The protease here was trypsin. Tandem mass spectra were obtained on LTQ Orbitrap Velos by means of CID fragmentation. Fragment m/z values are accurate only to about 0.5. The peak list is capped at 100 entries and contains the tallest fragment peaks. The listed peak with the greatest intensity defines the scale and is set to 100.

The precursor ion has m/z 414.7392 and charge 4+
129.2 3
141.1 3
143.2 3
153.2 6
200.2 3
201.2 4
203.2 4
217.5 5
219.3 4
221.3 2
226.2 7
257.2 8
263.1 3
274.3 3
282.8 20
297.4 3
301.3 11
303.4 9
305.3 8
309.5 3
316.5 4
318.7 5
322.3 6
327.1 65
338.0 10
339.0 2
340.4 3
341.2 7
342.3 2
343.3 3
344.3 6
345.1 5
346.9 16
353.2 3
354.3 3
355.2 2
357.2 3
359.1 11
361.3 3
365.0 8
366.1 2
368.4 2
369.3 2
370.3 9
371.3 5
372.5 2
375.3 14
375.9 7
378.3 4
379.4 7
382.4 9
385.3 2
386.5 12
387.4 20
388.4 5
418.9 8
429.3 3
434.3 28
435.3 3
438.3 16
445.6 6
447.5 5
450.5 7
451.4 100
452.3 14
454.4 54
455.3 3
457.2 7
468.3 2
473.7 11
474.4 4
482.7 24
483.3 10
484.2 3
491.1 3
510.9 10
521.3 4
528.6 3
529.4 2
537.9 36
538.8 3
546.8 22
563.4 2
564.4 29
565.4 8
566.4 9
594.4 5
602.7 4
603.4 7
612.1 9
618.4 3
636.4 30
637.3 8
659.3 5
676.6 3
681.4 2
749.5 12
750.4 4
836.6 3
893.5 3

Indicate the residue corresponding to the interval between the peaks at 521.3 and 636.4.
A gap of 115.1 fits aspartate (D), residue mass 115.0.

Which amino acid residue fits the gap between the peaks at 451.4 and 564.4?
The gap is 113.0, which matches leucine or isoleucine (L/I), residue mass 113.1.

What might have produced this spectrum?
(itraq8)-ESDLSGAQIK(itraq8) (99%)

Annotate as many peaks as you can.
451.4  y1
454.4  y6 2+
537.9  b8-H2O 2+
636.4  b3
564.4  y2
434.3  b1
482.7  b7 2+
546.8  b8 2+
282.8  y2 2+
438.3  b6-H2O 2+
346.9  y3 2+
375.3  b4 2+
452.3  y1 M+1
749.5  b4
510.9  y7 2+
612.1  y9 2+
382.4  y4 2+
637.3  b3 M+1
565.4  y2 M+1
750.4  b4 M+1
521.3  b2
893.5  b6
618.4  b3-H2O
435.3  b1 M+1